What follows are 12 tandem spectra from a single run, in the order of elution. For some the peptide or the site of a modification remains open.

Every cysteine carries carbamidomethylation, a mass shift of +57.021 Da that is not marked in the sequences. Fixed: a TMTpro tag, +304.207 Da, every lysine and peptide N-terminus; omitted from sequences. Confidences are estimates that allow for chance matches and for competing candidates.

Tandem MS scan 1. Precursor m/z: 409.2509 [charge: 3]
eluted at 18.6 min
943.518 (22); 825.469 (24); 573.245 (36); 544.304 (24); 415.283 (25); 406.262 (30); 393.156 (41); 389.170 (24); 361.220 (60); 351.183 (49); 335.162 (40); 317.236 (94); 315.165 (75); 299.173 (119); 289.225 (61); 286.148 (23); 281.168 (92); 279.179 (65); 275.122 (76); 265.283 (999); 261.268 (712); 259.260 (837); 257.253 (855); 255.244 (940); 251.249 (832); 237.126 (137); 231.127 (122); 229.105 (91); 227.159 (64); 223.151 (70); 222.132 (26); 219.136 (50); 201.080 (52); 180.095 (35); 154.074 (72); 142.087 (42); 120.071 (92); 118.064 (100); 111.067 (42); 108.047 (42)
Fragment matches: no assignments
Possible identities: no confident match
Observed mass: 1224.731 Da

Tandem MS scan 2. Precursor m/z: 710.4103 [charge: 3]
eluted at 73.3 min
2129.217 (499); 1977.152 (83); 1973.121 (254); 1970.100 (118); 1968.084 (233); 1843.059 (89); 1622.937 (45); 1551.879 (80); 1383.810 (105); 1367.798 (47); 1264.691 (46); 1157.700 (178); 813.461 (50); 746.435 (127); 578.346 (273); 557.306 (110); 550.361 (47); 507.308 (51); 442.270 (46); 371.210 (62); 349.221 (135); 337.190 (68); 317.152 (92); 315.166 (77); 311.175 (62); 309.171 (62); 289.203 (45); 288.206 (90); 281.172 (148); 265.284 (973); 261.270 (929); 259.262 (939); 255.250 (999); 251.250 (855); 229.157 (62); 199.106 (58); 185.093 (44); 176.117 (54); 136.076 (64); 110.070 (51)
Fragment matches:
288.206,y2 +LR
557.306,y5 +PGD
1157.700,y8 +PAK
1383.810,y10 +PE
1551.879,y12 +PA
1622.937,y13 +A
507.308,b2 +TT
578.346,b3 +A
746.435,b5 +PA
550.361,a3
2129.217,p
Possible identities:
1. TTAPAPEPAKPGDLR [strong]
Modifications: only the fixed ones | Matched intensity: 19% | Cleavages seen: 6 of 14 | Protein match: Zinc finger CCCH domain-containing protein 18 isoform X1 (Zc3h18, A0A9J7FTE6) | Observed mass: 2128.209 Da

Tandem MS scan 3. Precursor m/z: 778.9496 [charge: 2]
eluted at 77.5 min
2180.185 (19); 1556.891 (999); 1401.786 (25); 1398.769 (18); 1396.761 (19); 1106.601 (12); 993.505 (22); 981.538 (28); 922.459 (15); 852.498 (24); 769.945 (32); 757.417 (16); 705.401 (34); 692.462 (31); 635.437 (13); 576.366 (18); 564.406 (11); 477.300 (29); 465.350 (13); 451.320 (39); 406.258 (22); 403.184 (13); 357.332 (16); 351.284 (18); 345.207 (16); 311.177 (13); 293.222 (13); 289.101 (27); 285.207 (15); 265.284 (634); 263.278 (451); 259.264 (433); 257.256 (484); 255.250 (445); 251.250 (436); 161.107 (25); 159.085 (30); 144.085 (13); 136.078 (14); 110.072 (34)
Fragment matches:
451.320,y1 +K
564.406,y2 +L
635.437,y3 +A
692.462,y4 +G
852.498,y5 +C
981.538,y6 +E
406.258,b1 +T
477.300,b2 +A
576.366,b3 +V
705.401,b4 +E
922.459,b6 +CG
993.505,b7 +A
1106.601,b8 +L
769.945,p-H2O²⁺
1556.891,p
Possible identities:
1. TAVECGALK [strong]
Modifications: only the fixed ones | Matched intensity: 29% | Cleavages seen: 8 of 8 | Observed mass: 1555.885 Da

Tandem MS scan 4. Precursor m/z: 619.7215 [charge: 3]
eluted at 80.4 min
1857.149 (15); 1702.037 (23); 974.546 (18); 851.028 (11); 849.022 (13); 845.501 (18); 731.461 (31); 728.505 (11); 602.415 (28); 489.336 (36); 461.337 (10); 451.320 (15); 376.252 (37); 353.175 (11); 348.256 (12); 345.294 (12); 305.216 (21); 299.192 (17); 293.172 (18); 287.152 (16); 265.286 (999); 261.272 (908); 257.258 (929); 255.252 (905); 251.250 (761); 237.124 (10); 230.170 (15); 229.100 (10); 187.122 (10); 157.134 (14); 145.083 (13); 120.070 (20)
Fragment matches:
451.320,y1 +K
376.252,b1 +A
489.336,b2 +L
602.415,b3 +L
731.461,b4 +E
845.501,b5 +N
974.546,b6 +E
348.256,a1
461.337,a2
1857.149,p
305.216,tag ion
Possible identities:
1. ALLENEKK [strong]
Modifications: only the fixed ones | Matched intensity: 5% | Cleavages seen: 7 of 7 | Observed mass: 1856.143 Da

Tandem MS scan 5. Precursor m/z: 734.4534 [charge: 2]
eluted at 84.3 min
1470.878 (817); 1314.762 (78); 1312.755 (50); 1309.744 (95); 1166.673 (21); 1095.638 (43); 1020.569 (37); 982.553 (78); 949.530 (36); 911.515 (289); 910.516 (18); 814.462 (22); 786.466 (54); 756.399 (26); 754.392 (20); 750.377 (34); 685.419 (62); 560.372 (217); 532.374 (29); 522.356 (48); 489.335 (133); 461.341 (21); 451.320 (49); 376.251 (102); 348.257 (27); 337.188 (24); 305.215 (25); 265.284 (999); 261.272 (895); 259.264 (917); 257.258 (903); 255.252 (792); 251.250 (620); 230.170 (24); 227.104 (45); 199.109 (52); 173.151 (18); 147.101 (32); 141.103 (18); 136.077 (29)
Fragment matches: no assignments
Possible identities: no peptide assigned
Observed mass: 1466.892 Da

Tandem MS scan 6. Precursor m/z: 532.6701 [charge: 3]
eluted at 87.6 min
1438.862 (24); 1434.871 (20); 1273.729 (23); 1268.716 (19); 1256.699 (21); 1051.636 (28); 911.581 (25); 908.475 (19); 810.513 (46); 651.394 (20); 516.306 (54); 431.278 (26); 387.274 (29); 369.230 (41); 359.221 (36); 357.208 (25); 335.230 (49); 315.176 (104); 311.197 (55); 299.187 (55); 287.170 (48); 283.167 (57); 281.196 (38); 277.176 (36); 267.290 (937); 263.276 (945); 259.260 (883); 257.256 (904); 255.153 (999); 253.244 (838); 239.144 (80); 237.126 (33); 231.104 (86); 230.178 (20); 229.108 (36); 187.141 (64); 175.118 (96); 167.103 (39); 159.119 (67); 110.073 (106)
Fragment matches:
175.118,y1 +R
387.274,y3 +IV
516.306,y4 +E
287.170,y7³⁺ +TLE
Possible identities:
1. KTLEEIVR [strong]
Modifications: only the fixed ones | Matched intensity: 3% | Cleavages seen: 4 of 7 | Observed mass: 1594.988 Da

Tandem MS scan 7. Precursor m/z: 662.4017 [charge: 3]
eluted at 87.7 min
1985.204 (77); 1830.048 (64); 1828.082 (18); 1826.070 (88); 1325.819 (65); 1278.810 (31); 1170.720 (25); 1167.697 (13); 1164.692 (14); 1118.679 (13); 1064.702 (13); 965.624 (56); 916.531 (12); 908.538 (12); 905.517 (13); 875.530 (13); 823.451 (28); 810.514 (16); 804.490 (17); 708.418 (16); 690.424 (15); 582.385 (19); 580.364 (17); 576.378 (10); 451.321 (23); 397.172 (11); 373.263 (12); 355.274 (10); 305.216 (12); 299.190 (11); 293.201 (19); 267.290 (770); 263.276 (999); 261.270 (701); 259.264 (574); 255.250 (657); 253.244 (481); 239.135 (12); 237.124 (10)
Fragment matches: no assignments
Possible identities: no peptide assigned
Observed mass: 1984.183 Da

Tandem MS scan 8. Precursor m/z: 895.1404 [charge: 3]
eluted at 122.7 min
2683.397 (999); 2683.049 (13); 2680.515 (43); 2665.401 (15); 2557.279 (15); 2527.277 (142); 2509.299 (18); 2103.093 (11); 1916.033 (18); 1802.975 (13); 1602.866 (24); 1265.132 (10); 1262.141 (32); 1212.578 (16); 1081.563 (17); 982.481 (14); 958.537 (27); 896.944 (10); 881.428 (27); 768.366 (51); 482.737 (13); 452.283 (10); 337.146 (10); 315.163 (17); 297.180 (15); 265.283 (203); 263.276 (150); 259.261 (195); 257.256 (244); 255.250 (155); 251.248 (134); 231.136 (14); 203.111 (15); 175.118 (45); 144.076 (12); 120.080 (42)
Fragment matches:
175.118,y1 +R
768.366,y6
1602.866,y11
1802.975,y13 +TV
452.283,b1 +F
881.428,b5
982.481,b6 +T
1081.563,b7 +V
1212.578,b8 +M
1916.033,b12
958.537,b12²⁺
2509.299,b17
2683.397,p
120.080,imm. F
Possible identities:
1. FQGEDTVMIASKPYAFDR [strong]
Modifications: only the fixed ones | Matched intensity: 47% | Cleavages seen: 7 of 17 | Observed mass: 2682.399 Da

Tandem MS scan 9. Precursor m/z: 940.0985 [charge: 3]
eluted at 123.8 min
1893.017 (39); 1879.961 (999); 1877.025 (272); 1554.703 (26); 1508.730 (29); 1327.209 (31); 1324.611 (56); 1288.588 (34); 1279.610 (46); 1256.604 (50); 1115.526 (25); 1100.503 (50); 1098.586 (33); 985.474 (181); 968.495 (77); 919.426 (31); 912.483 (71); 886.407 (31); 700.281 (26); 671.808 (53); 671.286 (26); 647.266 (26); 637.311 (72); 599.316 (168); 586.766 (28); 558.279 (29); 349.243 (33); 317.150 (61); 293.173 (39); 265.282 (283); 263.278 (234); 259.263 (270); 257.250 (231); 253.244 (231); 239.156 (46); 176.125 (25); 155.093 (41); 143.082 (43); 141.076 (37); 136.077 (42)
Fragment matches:
985.474,y9
1100.503,y10 +D
1256.604,y12 +GV
599.316,b2 +YM
968.495,b7
1115.526,b8 +M[+15.9949]
136.077,imm. Y
Possible identities:
1. YMPGSAGM[+15.9949]GTSMAGVDPFTGSSAYR [strong]
Modifications: oxidation on M8 | Matched intensity: 14% | Cleavages seen: 6 of 24 | Protein match: Phospholipase A-2-activating protein (Plaa, G3HH63) | Observed mass: 2817.274 Da

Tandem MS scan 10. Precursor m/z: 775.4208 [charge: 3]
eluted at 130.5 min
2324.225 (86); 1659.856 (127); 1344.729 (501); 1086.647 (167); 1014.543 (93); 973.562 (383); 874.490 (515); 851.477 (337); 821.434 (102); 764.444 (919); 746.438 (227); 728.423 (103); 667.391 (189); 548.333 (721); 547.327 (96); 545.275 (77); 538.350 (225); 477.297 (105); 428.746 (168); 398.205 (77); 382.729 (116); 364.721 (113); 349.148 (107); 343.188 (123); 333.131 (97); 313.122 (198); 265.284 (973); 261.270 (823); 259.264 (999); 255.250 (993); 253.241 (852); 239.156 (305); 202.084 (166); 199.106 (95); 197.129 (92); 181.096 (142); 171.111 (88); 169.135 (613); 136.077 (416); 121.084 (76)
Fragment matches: no assignments
Possible identities: unidentified
Observed mass: 2323.241 Da

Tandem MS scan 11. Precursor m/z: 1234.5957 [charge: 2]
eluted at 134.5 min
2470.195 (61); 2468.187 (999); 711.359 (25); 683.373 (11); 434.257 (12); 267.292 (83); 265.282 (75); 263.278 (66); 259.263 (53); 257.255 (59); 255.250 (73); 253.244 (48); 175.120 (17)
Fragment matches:
175.120,y1 +R
434.257,b1 +E
711.359,b3 +NY
683.373,a3
2468.187,p
Possible identities:
1. ENYPPGFSYADFGPQFTAR [weak]
Observed mass: 2467.177 Da

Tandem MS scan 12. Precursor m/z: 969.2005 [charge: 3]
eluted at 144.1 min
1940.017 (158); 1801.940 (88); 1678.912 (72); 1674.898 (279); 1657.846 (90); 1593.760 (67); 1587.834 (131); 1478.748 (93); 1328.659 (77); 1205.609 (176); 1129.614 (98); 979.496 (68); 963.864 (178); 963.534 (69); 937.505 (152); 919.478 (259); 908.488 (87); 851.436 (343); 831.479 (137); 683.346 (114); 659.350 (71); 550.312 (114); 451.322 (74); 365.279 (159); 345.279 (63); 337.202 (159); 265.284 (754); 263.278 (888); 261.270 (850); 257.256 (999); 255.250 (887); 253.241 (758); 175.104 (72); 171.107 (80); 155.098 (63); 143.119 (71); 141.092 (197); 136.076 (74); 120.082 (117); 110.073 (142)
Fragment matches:
451.322,y1 +K
659.350,y8²⁺
1674.898,y11 +PFL
831.479,b5
1657.846,y11-NH3
963.534,p-NH3³⁺
110.073,imm. H
120.082,imm. F
963.864,p-NH3³⁺+i
Possible identities:
1. LGEINITGEPFLNVNCEHIK [weak]
Observed mass: 2904.580 Da

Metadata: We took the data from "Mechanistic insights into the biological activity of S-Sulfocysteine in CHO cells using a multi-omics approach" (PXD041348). Organism(s): Cricetulus griseus. Conditions of this sample: run type: fraction series; strain: CHO-K1 GS; material: cells; extract: tryptic peptides, high pH reversed-phase fraction; fraction: fraction 3. The enzyme used for digestion was trypsin. Mass spectrometer: timsTOF Pro.